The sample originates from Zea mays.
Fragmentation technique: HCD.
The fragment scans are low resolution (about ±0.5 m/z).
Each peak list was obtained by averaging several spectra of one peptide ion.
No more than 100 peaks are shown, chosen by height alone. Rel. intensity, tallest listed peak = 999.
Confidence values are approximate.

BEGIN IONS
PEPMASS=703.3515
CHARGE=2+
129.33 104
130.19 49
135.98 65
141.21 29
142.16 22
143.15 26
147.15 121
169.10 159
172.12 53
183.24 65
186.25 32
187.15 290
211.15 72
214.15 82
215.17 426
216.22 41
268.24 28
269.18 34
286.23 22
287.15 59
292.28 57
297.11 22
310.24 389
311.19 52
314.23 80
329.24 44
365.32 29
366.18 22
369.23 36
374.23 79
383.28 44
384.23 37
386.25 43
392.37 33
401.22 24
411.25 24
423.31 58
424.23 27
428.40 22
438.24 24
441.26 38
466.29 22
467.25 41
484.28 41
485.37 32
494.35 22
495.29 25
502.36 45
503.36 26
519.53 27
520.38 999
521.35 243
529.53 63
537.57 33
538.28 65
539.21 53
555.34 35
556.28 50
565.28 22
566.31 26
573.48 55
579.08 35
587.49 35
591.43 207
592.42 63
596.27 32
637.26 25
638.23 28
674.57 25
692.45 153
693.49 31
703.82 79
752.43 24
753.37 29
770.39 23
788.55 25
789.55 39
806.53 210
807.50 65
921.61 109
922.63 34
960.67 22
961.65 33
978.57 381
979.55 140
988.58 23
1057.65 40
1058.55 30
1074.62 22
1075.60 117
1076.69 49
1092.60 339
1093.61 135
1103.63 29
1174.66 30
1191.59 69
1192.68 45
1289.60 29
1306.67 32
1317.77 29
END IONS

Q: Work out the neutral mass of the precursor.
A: 1404.688 Da [(m/z − 1.00728) × 2].

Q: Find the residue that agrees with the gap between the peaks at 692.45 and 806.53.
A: The interval measures 114.08 and matches asparagine (N), residue mass 114.04.

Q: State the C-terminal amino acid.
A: K, that is, lysine.

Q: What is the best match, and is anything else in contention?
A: VDVNGDNTAPIYK
Est. probability: 0.99

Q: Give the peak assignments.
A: 520.38 y4, 215.17 b2, 310.24 y2, 978.57 y9, 1092.60 y10, 187.15 a2, 521.35 y4 iso1, 806.53 y7, 591.43 y5, 692.45 y6, 979.55 y9 iso1, 1093.61 y10 iso1, 147.15 y1, 1075.60 y10-NH3, 921.61 y8, 314.23 b3, 1191.59 y11, 807.50 y7 iso1, 592.42 y5 iso1, 423.31 y3, 573.48 y5-H2O, 1076.69 y10-NH3 iso1, 502.36 y4-H2O, 1192.68 y11 iso1, 467.25 b5-H2O, 789.55 y7-NH3, 922.63 y8 iso1, 1306.67 y12, 693.49 y6 iso1, 1174.66 y11-NH3, 788.55 y7-H2O, 411.25 b4-NH3, 1074.62 y10-H2O, 286.23 a3, 428.40 b4

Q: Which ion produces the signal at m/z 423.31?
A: You are looking at y3 at m/z 423.31, which corresponds to the last 3 residues (IYK), charge 1+.

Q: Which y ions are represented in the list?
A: y1, y2, y3, y4, y5, y6, y7, y8, y9, y10, y11 and y12.

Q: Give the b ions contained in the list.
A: b2, b3 and b4.